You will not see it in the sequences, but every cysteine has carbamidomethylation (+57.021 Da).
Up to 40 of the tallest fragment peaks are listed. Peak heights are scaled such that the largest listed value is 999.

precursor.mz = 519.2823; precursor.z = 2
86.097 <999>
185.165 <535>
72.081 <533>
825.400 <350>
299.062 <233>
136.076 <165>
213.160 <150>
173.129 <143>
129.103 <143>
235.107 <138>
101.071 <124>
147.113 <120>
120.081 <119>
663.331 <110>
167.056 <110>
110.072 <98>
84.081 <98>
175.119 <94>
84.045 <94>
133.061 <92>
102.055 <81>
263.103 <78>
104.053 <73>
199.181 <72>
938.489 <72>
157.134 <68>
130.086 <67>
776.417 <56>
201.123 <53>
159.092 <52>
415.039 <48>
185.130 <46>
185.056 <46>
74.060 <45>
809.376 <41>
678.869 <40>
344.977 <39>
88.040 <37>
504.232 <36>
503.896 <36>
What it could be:
1) VLGYDETIK: 90%
Modifications: none | Formula: C47H76N10O16 | Precursor error: +5.7 ppm | Intensity explained: 63% | Backbone bonds with an ion: 3 of 8 | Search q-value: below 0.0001 | Protein match: Isoform 7 of PALM2-AKAP2 fusion protein (Pakap, O54931-7) | Location: 294-302 | Residues the ladder does not order: G3-I8
Matched peaks:
m/z 72.081: immonium V
m/z 74.060: immonium T
m/z 84.045: immonium E-18
m/z 84.081: immonium K-17
m/z 86.097: immonium L/I
m/z 88.040: immonium D
m/z 102.055: immonium E
m/z 129.103: y1-18
m/z 130.086: y1-17
m/z 136.076: immonium Y
m/z 147.113: y1
m/z 185.165: a2
m/z 213.160: b2
m/z 825.400: y7
m/z 938.489: y8

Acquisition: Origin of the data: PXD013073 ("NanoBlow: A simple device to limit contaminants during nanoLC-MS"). Derived from Mus musculus. Conditions of this sample: material: brain tryptic digest; dose: 100 ng peptide injected. Protein digestion was performed with trypsin. Spectra were acquired by HCD fragmentation; the instrument was Q Exactive.